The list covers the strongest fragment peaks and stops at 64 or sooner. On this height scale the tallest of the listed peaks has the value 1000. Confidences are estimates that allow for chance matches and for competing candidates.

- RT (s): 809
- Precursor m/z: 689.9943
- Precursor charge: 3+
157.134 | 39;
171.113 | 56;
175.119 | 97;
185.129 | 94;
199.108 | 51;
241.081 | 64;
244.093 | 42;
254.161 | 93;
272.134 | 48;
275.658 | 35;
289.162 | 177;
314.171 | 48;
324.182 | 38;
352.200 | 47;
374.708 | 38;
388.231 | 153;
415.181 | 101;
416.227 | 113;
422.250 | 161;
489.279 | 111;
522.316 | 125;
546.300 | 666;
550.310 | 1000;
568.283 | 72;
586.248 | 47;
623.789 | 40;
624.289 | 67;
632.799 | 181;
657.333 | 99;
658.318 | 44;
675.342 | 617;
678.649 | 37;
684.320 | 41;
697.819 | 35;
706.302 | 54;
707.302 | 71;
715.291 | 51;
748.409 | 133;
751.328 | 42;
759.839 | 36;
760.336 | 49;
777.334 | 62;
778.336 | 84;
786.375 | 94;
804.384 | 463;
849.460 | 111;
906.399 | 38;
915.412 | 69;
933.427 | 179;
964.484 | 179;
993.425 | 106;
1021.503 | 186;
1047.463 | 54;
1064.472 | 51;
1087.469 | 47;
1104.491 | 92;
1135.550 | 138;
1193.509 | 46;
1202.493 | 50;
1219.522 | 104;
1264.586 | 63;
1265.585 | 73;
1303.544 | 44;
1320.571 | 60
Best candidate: RPPAQPTTDGNEEEGTVNR
Assignment confidence: 99%
Could also be: -
Calculated monoisotopic mass: 2066.9617 Da
Precursor mass error: -0.3 ppm
Share of listed intensity explained: 88%
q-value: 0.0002
Neutral mass: 2066.961 Da
Labelled peaks: 171.113 (int. PT-CO); 175.119 (y1); 199.108 (int. PT); 244.093 (int. NE); 254.161 (b2); 272.134 (y2-NH3); 275.658 (b5++); 289.162 (y2); 324.182 (b6++); 374.708 (b7++); 388.231 (y3); 415.181 (int. PTTD); 416.227 (b8-H2O++); 422.250 (b4); 489.279 (y4); 522.316 (a5); 546.300 (y5); 550.310 (b5); 568.283 (b11++); 586.248 (int. PTTDGN); 623.789 (b12-H2O++); 624.289 (b12-NH3++); 632.799 (b12++); 657.333 (y6-H2O); 658.318 (y6-NH3); 675.342 (y6); 684.320 (precursor-NH3+++); 748.409 (b7); 751.328 (y14-NH3++); 759.839 (y14++); 760.336 (y14++ M+1); 786.375 (y7-H2O); 804.384 (y7); 849.460 (b8); 915.412 (y8-H2O); 933.427 (y8); 964.484 (b9); 1021.503 (b10); 1047.463 (y9); 1087.469 (y10-NH3); 1104.491 (y10); 1135.550 (b11); 1202.493 (y11-NH3); 1219.522 (y11); 1264.586 (b12); 1265.585 (b12 M+1); 1303.544 (y12-NH3); 1320.571 (y12)

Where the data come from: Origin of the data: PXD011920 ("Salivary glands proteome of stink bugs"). Conditions of this sample: material: salivary glands (mature females); extract: soluble protein, trypsin digest. Proteolysis: trypsin. Spectrometer: Q Exactive Plus.